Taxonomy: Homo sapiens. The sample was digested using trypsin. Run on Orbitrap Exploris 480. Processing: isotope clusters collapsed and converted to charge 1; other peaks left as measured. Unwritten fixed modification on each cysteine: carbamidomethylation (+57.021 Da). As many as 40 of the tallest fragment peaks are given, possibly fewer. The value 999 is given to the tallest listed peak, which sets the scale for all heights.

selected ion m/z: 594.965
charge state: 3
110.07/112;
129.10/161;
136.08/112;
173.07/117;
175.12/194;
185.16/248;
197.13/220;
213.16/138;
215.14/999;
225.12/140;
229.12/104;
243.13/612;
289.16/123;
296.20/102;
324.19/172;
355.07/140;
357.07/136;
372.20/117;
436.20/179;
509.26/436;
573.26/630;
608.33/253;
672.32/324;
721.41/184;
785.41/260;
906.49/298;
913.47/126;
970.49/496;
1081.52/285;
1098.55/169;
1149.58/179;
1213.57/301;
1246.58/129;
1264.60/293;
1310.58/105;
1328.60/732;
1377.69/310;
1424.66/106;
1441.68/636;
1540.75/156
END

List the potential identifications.
ELVLDDQGQLVHM[+15.9949]NR, firm, 99%

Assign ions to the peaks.
110.07  H immonium
175.12  y1
185.16  LV-CO internal
213.16  LV internal
215.14  a2
225.12  b2-H2O
229.12  LD internal
243.13  b2
289.16  y2
324.19  b3-H2O
372.20  y3-CH4SO
436.20  y3
509.26  y4-CH4SO
573.26  y4
608.33  y5-CH4SO
672.32  y5
721.41  y6-CH4SO
785.41  y6
906.49  y8-CH4SO
913.47  y7
970.49  y8
1081.52  y9-NH3
1098.55  y9
1149.58  y10-CH4SO
1213.57  y10
1264.60  y11-CH4SO
1310.58  y11-H2O
1328.60  y11
1377.69  y12-CH4SO
1424.66  y12-NH3
1441.68  y12
1540.75  y13

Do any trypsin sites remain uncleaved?
The peptide contains none.